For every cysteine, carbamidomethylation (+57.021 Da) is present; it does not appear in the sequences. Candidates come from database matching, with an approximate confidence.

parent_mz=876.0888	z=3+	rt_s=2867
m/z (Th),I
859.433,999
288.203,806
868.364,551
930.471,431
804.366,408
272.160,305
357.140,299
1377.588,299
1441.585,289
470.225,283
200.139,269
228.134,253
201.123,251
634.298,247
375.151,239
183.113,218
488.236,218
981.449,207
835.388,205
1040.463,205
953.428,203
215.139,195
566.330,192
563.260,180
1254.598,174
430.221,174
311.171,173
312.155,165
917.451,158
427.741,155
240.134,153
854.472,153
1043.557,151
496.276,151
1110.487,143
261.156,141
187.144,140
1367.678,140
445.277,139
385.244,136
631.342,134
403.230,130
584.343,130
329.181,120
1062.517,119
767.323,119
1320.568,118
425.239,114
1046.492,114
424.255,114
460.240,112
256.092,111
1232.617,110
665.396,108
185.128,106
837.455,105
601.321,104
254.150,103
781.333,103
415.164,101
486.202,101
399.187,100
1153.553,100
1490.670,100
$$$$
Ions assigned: 288.203 is y_2 +IR | 403.230 is y_3 +D | 563.260 is y_4 +C | 634.298 is y_5 +A | 781.333 is y_6 +M[Oxidation] | 868.364 is y_7 +S | 981.449 is y_8 +I | 1110.487 is y_9 +E | 1441.585 is y_13 | 228.134 is b_2 +QV | 329.181 is b_3 +T | 584.343 is b_6 +IAA | 854.472 is b_9 +VNG | 804.366 is y_7-CH4SO | 917.451 is y_8-CH4SO | 1046.492 is y_9-CH4SO | 1320.568 is y_12-CH4SO | 1377.588 is y_13-CH4SO | 1490.670 is y_14-CH4SO | 311.171 is b_3-H2O | 312.155 is b_3-NH3 | 424.255 is b_4-H2O | 425.239 is b_4-NH3 | 496.276 is b_5-NH3 | 566.330 is b_6-H2O | 665.396 is b_7-H2O | 200.139 is a_2 | 385.244 is internal VTIA
Rank 1: QVTIAAVNGFALGGGCEISM[Oxidation]ACDIR
Assignment confidence: 0.99
PTMs: oxidation on M20
Formula: C109H180N32O37S3
Error: +3.7 ppm
Matched intensity: 46%
Backbone bonds with an ion: 13 of 24
Protein match: short-chain-enoyl-CoA hydratase (crt, C7G753)
Location: 105-129
Observed mass: 2625.245 Da

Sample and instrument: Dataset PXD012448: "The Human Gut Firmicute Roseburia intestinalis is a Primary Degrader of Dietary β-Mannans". The sample was obtained from Roseburia intestinalis L1-82. Proteolysis: trypsin. Fragmentation by HCD; spectra measured on Q Exactive.